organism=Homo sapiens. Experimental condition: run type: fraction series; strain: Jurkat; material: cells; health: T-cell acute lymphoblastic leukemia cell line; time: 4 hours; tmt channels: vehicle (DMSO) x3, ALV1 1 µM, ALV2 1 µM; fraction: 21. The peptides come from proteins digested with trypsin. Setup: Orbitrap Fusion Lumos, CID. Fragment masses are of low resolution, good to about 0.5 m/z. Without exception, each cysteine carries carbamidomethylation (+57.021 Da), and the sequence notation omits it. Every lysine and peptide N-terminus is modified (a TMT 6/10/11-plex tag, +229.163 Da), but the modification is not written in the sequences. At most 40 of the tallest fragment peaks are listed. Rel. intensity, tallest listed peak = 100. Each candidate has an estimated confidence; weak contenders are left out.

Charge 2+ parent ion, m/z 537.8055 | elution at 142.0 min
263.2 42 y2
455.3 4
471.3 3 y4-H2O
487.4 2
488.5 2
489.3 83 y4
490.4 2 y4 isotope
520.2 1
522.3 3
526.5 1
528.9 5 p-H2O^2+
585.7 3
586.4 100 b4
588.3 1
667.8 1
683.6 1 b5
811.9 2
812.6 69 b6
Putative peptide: GTVVPEPF (prob. 0.99)
Theoretical neutral mass: 1073.5960 Da; Explained intensity: 94%; Protein's organism: Homo sapiens; Observed mass: 1073.596 Da; Peptide ends: one end was not made by the enzyme; Stretches of unproven order: G1-V4, P7-F8